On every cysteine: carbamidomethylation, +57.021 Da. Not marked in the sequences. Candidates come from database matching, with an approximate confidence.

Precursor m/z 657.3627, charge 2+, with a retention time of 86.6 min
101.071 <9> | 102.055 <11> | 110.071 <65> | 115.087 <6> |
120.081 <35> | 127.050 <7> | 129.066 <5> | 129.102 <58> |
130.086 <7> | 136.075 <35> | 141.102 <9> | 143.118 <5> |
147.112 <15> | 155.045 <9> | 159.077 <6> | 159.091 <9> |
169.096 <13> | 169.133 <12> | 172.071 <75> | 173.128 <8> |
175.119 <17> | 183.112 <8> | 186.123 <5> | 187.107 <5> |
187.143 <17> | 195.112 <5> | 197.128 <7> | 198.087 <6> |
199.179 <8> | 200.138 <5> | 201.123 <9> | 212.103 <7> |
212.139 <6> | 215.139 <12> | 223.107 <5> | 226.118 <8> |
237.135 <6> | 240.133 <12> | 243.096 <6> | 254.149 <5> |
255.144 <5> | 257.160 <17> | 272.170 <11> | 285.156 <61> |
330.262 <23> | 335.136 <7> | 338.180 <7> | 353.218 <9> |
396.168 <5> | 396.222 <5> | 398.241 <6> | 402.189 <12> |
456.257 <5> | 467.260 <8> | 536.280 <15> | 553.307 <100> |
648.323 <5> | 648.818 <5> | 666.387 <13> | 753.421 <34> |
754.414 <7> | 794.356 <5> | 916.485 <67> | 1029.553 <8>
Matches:
1) GNLIYSLPPSPR	0.99
Elemental formula: C60H96N16O17
Labelled peaks:
m/z 175.119: y1
m/z 272.170: y2
m/z 456.257: y4
m/z 553.307: y5
m/z 666.387: y6
m/z 753.421: y7
m/z 916.485: y8
m/z 1029.553: y9
m/z 172.071: b2
m/z 285.156: b3
m/z 398.241: b4
m/z 648.323: b6
m/z 255.144: y2-NH3
m/z 536.280: y5-NH3
m/z 155.045: b2-NH3
m/z 257.160: a3
m/z 173.128: int. SL-CO
m/z 183.112: int. SL-H2O
m/z 195.112: int. PP
m/z 201.123: int. SL
m/z 136.075: imm. Y

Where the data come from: The sample derives from Saccharomycopsis capsularis. The protein sample was treated with trypsin for digestion. Instrument used: Q Exactive. Fragmentation used: HCD.